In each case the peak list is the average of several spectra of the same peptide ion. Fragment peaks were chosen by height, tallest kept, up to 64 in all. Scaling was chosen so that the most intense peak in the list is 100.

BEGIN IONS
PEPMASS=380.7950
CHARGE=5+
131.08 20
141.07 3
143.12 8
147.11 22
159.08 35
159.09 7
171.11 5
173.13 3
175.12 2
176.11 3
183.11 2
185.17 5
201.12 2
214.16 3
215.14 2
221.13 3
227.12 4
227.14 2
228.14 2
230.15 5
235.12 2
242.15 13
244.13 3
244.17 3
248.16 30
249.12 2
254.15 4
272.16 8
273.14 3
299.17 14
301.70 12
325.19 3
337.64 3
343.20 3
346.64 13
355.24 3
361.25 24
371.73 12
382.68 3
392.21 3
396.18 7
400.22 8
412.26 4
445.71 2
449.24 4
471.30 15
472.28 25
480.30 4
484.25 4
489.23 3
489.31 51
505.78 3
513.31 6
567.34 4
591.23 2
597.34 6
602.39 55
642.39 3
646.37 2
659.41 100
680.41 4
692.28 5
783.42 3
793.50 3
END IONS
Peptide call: TSNHHDVVLNWLKEHA (90%)
Mods: none | Formula: C84H126N26O25 | Intensity explained: 13% | Bond coverage: 8 of 15 | From protein: Peroxiredoxin Bcp (bcp, P0AE52) | Protein's organism: Escherichia coli | Order not fixed by the main ion series: T1-D6, K13-E14, H15-A16
Peak assignments:
immonium W: 159.09
y2: 227.12
y5²⁺: 299.17
b6-H2O²⁺: 337.64
b6²⁺: 346.64
y6²⁺: 392.21
b7²⁺: 396.18
b8²⁺: 445.71
y7²⁺: 449.24
y4: 484.25
y8²⁺: 505.78
y5: 597.34
b6: 692.28
y6: 783.42

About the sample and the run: The sample was obtained from Escherichia coli. Peptides were fragmented with HCD.